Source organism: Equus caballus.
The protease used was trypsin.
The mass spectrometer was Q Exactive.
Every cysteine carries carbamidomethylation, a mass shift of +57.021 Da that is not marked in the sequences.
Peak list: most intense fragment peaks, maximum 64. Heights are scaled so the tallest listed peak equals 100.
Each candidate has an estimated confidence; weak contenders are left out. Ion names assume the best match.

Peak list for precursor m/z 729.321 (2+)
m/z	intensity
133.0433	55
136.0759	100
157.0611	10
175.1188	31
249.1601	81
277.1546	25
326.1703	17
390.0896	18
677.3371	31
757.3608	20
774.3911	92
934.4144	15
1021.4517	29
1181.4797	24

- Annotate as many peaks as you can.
  175.1188 -> y(1) +R, 677.3371 -> y(6), 774.3911 -> y(7) +P, 934.4144 -> y(8) +C, 1021.4517 -> y(9) +S, 1181.4797 -> y(10) +C, 277.1546 -> b(2) +YI, 757.3608 -> y(7)-NH3, 249.1601 -> a(2), 133.0433 -> immonium C(cam), 136.0759 -> immonium Y

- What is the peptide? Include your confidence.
  YICSCPPGYQGR - very high

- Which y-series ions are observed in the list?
  y1, y6, y7, y8, y9 and y10.

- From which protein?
  Neurogenic locus notch homolog protein 3 (NOTCH3, A0A9L0TNV8), residues 289 to 300.

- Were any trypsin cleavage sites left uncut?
  No site was missed.